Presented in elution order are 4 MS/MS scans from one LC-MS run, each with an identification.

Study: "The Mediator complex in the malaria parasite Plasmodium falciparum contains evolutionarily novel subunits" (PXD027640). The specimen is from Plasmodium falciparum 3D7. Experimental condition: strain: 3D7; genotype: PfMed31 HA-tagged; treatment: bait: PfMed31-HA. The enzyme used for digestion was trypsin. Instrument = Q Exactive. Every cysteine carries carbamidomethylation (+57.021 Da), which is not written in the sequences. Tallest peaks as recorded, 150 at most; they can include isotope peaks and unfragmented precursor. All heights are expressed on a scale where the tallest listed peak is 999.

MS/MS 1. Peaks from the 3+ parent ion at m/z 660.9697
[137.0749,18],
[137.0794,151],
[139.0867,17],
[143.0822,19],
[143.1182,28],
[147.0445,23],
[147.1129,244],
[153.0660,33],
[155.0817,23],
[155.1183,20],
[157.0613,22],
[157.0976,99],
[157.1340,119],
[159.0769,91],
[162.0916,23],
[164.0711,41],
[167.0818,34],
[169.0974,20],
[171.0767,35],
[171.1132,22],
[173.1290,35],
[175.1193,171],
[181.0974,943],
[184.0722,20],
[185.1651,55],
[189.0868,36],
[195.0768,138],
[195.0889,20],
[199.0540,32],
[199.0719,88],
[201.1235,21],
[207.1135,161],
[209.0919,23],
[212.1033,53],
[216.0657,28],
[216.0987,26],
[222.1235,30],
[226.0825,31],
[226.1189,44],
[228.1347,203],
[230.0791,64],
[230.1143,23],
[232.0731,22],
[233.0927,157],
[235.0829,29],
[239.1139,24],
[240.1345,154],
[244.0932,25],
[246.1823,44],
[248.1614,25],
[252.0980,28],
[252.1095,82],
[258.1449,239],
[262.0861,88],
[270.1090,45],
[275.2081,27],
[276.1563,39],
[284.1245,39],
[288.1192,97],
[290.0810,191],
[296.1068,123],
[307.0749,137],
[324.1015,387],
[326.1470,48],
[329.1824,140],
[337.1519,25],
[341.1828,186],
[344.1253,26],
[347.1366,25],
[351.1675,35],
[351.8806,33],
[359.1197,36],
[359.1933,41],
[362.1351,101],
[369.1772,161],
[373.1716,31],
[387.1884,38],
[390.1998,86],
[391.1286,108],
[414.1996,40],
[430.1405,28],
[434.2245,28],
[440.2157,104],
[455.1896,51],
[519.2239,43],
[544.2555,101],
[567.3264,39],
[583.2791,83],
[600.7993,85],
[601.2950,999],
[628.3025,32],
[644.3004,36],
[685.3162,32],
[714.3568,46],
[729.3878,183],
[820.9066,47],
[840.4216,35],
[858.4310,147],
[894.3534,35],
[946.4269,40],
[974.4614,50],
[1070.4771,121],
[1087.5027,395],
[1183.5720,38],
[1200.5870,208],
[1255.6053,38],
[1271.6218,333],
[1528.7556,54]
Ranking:
#1 YCETGVAINDEKPNNEK | 99%
Error: -1.1 ppm
Cleavages seen: 12 of 16
Species: Plasmodium falciparum
Order not shown by the fragments: Y1-C2, G5-V6, N9-D10, P13-N14
Identified fragments: 147.1129 -> y1 | 276.1563 -> y2 | 390.1998 -> y3 | 601.2950 -> y5 | 729.3878 -> y6 | 858.4310 -> y7 | 1087.5027 -> y9 | 544.2555 -> y9++ | 1200.5870 -> y10 | 600.7993 -> y10++ | 1271.6218 -> y11 | 714.3568 -> y13++ | 1528.7556 -> y14 | 324.1015 -> b2 | 258.1449 -> y2-H2O | 373.1716 -> y3-NH3 | 583.2791 -> y5-H2O | 840.4216 -> y7-H2O | 1070.4771 -> y9-NH3 | 1183.5720 -> y10-NH3 | 296.1068 -> a2 | 143.1182 -> internal-VA-CO | 157.0976 -> internal-GV | 159.0769 -> internal-TG | 171.1132 -> internal-VA | 212.1033 -> internal-PN | 216.0987 -> internal-NE-CO | 226.0825 -> internal-NE-H2O | 228.1347 -> internal-IN | 230.0791 -> internal-ND | 244.0932 -> internal-NE | 262.0861 -> internal-CE-CO | 270.1090 -> internal-ETG-H2O | 288.1192 -> internal-ETG | 290.0810 -> internal-CE | 326.1470 -> internal-PNN | 329.1824 -> internal-TGVA | 359.1197 -> internal-NDE | 387.1884 -> internal-ETGV | 391.1286 -> internal-CET | 414.1996 -> internal-AIND | 455.1896 -> internal-PNNE

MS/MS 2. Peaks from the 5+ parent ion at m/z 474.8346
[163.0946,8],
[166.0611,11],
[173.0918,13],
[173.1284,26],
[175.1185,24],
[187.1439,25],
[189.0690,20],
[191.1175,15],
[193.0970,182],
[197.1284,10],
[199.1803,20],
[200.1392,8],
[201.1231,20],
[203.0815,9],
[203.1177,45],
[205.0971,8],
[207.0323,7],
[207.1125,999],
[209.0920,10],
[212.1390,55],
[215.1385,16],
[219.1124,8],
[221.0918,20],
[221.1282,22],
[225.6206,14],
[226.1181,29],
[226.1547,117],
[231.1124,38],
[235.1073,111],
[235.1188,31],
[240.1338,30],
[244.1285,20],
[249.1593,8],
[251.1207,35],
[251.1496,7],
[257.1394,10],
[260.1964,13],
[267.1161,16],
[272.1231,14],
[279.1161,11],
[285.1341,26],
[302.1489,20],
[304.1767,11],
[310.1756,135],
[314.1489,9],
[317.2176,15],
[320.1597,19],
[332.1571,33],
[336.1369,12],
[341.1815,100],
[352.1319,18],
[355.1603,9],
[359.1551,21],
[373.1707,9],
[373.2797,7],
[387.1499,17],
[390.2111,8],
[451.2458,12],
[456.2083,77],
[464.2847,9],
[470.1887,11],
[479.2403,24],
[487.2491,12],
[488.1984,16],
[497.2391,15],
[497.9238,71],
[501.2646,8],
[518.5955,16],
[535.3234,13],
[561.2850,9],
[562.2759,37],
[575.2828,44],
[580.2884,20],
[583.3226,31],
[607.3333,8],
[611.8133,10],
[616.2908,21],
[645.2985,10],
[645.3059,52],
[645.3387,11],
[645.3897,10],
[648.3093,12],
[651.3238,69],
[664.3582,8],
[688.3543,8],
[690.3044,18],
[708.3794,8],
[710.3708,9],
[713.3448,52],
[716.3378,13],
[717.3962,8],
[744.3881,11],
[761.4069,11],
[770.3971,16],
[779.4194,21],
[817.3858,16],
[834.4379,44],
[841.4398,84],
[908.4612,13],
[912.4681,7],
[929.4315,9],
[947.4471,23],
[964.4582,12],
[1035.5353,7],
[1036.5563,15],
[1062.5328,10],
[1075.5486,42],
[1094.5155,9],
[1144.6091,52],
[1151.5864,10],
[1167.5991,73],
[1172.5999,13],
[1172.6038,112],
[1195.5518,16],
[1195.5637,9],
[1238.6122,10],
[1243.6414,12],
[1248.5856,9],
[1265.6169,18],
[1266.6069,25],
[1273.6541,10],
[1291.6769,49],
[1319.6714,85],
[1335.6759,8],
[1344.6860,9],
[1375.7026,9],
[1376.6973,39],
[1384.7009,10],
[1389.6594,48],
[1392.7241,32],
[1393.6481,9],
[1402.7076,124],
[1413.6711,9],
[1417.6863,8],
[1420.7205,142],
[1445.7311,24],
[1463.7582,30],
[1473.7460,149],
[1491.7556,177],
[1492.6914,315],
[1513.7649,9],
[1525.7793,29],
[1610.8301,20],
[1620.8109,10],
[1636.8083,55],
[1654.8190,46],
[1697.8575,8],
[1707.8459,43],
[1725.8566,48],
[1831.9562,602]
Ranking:
#1 SFPKDDKEKPPHFTAFMGYK | 90%
Error: -6.2 ppm
Cleavages seen: 12 of 19
Species: Plasmodium falciparum
Order not shown by the fragments: S1-F2, K4-D5, K7-E8, P11-H12, F16-G18, Y19-K20
Identified fragments: 310.1756 -> y2 | 645.3059 -> y5 | 716.3378 -> y6 | 817.3858 -> y7 | 964.4582 -> y8 | 648.3093 -> y11++ | 235.1073 -> b2 | 332.1571 -> b3 | 575.2828 -> b5 | 690.3044 -> b6 | 947.4471 -> b8 | 1075.5486 -> b9 | 1172.5999 -> b10 | 518.5955 -> b13+++ | 1654.8190 -> b14 | 1725.8566 -> b15 | 314.1489 -> b3-H2O | 929.4315 -> b8-H2O | 1389.6594 -> b12-NH3 | 1636.8083 -> b14-H2O | 1707.8459 -> b15-H2O | 207.1125 -> a2 | 1697.8575 -> a15 | 302.1489 -> internal-FTA-H2O | 320.1597 -> internal-FTA | 336.1369 -> internal-FMG | 341.1815 -> internal-PKD | 352.1319 -> internal-MGY | 355.1603 -> internal-DKE-H2O | 359.1551 -> internal-KDD | 373.1707 -> internal-DKE | 456.2083 -> internal-PKDD | 479.2403 -> internal-PPHF | 487.2491 -> internal-KDDK | 488.1984 -> internal-DDKE | 501.2646 -> internal-DKEK | 580.2884 -> internal-PPHFT | 651.3238 -> internal-PPHFTA | 713.3448 -> internal-PKDDKE

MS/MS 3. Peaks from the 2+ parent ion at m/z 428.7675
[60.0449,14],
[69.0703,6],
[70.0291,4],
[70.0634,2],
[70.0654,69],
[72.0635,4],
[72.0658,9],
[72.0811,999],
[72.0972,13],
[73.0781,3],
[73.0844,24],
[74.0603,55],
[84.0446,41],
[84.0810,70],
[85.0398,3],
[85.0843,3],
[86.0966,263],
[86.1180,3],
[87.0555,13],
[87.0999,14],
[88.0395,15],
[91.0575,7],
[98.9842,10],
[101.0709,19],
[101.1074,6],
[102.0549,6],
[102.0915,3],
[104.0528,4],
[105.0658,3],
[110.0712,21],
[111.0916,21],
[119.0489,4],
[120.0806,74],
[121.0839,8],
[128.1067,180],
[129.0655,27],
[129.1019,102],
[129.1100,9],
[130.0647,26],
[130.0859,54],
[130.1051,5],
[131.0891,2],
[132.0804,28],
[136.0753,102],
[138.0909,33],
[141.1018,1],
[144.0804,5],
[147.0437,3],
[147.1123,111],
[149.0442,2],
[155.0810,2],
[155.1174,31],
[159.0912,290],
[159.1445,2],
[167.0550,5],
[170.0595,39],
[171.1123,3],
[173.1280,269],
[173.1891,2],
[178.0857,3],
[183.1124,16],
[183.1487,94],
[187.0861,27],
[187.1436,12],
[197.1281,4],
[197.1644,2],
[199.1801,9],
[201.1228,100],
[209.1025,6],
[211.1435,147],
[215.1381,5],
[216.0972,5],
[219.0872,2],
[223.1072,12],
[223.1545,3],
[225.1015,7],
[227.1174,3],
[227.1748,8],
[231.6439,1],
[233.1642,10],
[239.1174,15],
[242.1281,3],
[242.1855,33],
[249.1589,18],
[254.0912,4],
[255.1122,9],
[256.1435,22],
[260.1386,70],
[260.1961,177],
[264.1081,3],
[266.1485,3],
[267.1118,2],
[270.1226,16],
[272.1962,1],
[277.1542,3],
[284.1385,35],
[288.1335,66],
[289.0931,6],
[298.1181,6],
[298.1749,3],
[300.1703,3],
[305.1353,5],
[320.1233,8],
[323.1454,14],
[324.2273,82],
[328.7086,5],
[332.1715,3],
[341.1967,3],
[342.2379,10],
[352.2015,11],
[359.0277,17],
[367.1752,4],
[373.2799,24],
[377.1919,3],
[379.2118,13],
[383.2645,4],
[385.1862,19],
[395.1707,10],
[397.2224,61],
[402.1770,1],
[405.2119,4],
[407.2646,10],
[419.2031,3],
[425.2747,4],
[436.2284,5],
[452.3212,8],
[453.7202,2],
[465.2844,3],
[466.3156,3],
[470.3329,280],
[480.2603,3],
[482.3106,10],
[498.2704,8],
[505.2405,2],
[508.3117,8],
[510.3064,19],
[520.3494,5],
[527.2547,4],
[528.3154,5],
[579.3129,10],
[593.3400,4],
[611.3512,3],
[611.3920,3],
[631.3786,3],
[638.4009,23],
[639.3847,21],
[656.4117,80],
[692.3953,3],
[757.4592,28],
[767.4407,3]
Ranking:
#1 VTWPILK | 99%
Error: -1.6 ppm
Cleavages seen: 6 of 6
Species: Plasmodium falciparum
Order not shown by the fragments: none
Identified fragments: 147.1123 -> y1 | 260.1961 -> y2 | 373.2799 -> y3 | 470.3329 -> y4 | 656.4117 -> y5 | 328.7086 -> y5++ | 757.4592 -> y6 | 201.1228 -> b2 | 129.1019 -> y1-H2O | 130.0859 -> y1-NH3 | 242.1855 -> y2-H2O | 452.3212 -> y4-H2O | 639.3847 -> y5-NH3 | 183.1124 -> b2-H2O | 173.1280 -> a2 | 183.1487 -> internal-PI-CO | 199.1801 -> internal-IL-CO | 211.1435 -> internal-PI | 227.1748 -> internal-IL | 256.1435 -> internal-WP-CO | 260.1386 -> internal-TW-CO | 270.1226 -> internal-TW-H2O | 284.1385 -> internal-WP | 288.1335 -> internal-TW | 324.2273 -> internal-PIL | 367.1752 -> internal-TWP-H2O | 385.1862 -> internal-TWP | 397.2224 -> internal-WPI | 498.2704 -> internal-TWPI | 510.3064 -> internal-WPIL | 70.0654 -> immonium P | 72.0811 -> immonium V | 74.0603 -> immonium T | 84.0810 -> immonium K-NH3 | 86.0966 -> immonium L/I | 101.1074 -> immonium K | 159.0912 -> immonium W | 73.0844 -> immonium V iso1 | 85.0843 -> immonium K-NH3 iso1 | 87.0999 -> immonium L/I iso1 | 131.0891 -> y1-NH3 iso1

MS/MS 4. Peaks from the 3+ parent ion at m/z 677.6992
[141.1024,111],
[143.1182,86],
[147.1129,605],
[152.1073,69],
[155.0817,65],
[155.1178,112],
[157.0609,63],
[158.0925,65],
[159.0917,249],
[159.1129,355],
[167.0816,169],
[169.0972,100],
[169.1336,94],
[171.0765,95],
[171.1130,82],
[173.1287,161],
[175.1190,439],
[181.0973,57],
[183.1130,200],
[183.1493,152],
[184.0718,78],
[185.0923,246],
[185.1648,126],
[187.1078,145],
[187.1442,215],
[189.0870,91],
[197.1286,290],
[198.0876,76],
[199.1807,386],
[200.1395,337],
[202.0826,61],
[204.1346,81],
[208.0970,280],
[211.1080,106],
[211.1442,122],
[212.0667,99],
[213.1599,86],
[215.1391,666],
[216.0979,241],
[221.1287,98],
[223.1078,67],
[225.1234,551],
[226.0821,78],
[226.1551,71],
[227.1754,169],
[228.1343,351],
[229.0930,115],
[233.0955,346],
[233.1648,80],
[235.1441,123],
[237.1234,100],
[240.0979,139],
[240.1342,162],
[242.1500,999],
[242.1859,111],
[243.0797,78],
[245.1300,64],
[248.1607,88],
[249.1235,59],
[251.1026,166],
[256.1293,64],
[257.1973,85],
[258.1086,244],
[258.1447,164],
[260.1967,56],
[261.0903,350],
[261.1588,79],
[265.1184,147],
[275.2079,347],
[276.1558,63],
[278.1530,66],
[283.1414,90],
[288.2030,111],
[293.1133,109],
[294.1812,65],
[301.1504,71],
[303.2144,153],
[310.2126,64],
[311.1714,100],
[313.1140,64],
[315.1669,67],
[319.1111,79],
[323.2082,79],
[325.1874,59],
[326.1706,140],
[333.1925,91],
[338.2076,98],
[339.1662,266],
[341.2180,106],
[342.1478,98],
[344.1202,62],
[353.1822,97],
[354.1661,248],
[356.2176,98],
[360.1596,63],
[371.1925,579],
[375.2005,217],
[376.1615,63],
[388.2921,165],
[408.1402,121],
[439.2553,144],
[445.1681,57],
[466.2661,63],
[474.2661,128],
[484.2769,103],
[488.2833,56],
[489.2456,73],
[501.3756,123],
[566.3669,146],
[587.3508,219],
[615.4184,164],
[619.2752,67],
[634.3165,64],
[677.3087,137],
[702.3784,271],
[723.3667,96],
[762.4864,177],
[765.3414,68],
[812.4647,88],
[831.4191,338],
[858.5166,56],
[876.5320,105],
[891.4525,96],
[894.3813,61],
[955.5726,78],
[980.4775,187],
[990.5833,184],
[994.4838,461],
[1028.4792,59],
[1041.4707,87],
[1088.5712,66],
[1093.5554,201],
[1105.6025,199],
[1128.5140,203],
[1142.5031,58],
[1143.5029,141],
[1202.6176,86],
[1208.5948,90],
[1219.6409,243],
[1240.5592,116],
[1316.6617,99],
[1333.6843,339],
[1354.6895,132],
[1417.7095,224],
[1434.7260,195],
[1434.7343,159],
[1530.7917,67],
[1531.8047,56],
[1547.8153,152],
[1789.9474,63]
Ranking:
#1 LQEILTNNDNNFNLLKK | 99%
Error: -1.9 ppm
Cleavages seen: 14 of 16
Species: Plasmodium falciparum
Order not shown by the fragments: L1-Q2, D9-N10
Identified fragments: 147.1129 -> y1 | 275.2079 -> y2 | 388.2921 -> y3 | 501.3756 -> y4 | 615.4184 -> y5 | 762.4864 -> y6 | 876.5320 -> y7 | 1105.6025 -> y9 | 1219.6409 -> y10 | 1333.6843 -> y11 | 1434.7343 -> y12 | 1547.8153 -> y13 | 1789.9474 -> y15 | 242.1500 -> b2 | 371.1925 -> b3 | 484.2769 -> b4 | 257.1973 -> y2-H2O | 1088.5712 -> y9-NH3 | 1202.6176 -> y10-NH3 | 1316.6617 -> y11-NH3 | 1417.7095 -> y12-NH3 | 1530.7917 -> y13-NH3 | 225.1234 -> b2-NH3 | 353.1822 -> b3-H2O | 354.1661 -> b3-NH3 | 466.2661 -> b4-H2O | 338.2076 -> internal-EIL-H2O | 341.2180 -> internal-NLL | 344.1202 -> internal-NND | 356.2176 -> internal-EIL | 375.2005 -> internal-FNL | 376.1615 -> internal-NNF | 445.1681 -> internal-TNND | 488.2833 -> internal-FNLL | 489.2456 -> internal-NFNL | 1531.8047 -> y13-NH3 iso1